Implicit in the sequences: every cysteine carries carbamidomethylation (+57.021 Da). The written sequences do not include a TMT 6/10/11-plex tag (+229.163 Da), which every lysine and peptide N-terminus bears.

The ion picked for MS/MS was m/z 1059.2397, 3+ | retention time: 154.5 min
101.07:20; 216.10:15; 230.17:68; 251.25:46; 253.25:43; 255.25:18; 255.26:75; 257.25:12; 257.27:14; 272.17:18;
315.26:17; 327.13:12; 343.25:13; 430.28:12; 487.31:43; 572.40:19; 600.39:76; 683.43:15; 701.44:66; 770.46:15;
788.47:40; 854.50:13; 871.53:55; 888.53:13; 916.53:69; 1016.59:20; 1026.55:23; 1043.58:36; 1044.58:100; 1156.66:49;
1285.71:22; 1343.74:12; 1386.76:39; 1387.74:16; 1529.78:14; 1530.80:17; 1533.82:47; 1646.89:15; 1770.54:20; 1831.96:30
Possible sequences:
- LSGITSQQIADGEIFTEIGDQNKPR (confidence 99%)
Modified residues: only the fixed ones | Error: +1.5 ppm | Matched intensity: 75% | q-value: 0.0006 | Source protein: Mitochondria-eating protein C-terminal domain-containing protein (MGAL_10B048980, A0A8B6BW48) | Protein positions: 350-374 | Observed mass: 3174.697 Da
Annotated peaks:
imm Q	101.07
int(SQ)	216.10
tag ion	230.17
y2	272.17
a1	315.26
b1	343.25
b2	430.28
b3	487.31
a4	572.40
b4	600.39
b5-H2O	683.43
b5	701.44
b6-H2O	770.46
b6	788.47
y5-NH3	854.50
y5	871.53
a7	888.53
b7	916.53
a8	1016.59
y7-NH3	1026.55
y7	1043.58
b8	1044.58
y8	1156.66
y9	1285.71
b11	1343.74
y10	1386.76
y11	1533.82
y12	1646.89

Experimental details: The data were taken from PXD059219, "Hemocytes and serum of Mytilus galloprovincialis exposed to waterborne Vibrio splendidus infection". Sample source (organism): Mytilus galloprovincialis. The sample: run type: fraction series; material: hemocytes; tmt mix: 5 control and 5 Vibrio splendidus infected pools; fraction: high pH fraction 5. Protease: trypsin. Spectra from LTQ Orbitrap Elite.